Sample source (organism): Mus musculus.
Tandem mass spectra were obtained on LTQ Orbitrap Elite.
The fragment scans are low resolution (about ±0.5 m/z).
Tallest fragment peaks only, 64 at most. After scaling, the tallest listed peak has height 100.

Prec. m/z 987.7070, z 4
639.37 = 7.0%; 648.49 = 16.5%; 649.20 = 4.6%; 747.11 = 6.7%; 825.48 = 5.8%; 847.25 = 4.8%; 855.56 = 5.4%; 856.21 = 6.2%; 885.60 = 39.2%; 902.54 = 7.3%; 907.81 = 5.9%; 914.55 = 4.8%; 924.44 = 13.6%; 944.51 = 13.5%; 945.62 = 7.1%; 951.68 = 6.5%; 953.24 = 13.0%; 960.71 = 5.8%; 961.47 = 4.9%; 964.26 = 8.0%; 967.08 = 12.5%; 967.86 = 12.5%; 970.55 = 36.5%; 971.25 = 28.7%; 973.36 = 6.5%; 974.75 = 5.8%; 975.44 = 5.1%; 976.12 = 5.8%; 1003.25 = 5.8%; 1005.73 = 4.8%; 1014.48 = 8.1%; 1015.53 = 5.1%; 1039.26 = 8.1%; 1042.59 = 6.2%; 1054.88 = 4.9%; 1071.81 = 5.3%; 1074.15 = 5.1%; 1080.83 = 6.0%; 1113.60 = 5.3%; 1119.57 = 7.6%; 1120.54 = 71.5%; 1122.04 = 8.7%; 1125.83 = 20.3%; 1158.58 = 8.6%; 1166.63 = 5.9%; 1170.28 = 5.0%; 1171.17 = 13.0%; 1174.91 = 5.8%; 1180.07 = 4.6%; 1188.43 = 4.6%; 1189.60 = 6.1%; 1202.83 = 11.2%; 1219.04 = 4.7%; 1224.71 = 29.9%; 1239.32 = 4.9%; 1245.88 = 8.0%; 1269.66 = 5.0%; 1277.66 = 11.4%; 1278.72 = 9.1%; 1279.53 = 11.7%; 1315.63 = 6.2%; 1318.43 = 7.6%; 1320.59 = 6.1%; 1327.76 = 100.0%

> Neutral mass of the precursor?
3946.799 Da, found by subtracting 1.00728 from the m/z and multiplying the difference by 4.

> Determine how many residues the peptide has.
34 amino acid residues.

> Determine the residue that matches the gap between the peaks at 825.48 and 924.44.
Taking the difference yields 98.96, in agreement with valine (V), residue mass 99.07.

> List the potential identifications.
{"SQEMVHLVNKEPSETPDQC(+57.02)MTADETRNLQSVDMK": "secure"}

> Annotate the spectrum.
y11 (1320.59), y30+++ (1158.58), b7 (825.48), b8 (924.44), b10 (1166.63), b11++ (648.49), b20++ (1171.17), b11-H2O (1277.66)

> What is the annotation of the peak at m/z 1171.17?
The peak at m/z 1171.17 belongs to b20++, i.e. the first 20 residues (SQEMVHLVNKEPSETPDQCM), charge 2+.

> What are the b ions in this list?
b7, b8, b10, b11 and b20.